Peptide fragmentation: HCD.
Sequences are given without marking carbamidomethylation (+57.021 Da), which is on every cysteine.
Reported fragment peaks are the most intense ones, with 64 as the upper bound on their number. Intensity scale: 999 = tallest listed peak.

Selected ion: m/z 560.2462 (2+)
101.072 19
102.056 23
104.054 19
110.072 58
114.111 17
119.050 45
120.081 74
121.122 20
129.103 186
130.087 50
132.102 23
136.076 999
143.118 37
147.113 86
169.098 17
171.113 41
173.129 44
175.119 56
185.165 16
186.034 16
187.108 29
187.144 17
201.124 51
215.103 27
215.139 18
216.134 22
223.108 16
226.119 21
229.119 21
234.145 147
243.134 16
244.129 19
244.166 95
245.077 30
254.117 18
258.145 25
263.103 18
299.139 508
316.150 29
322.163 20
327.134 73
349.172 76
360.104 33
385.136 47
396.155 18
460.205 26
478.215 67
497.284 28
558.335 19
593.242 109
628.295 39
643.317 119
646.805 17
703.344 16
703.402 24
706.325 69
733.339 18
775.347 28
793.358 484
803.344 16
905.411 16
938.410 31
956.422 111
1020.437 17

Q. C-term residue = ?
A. It is lysine (K).

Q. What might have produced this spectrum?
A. YYSLDEDSK
Reliability: 99%
Competing matches: none close

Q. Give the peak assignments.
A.
immonium E	102.056
y1-H2O	129.103
y1-NH3	130.087
immonium Y	136.076
y1	147.113
int. SL-CO	173.129
int. SL	201.124
y2-H2O	216.134
int. LD	229.119
y2	234.145
int. DE	245.077
a2	299.139
int. SLD	316.150
b2	327.134
y3	349.172
int. DED	360.104
b3-H2O	396.155
y4-H2O	460.205
y4	478.215
y5	593.242
y6	706.325
y7-H2O	775.347
y7	793.358
y8-H2O	938.410
y8	956.422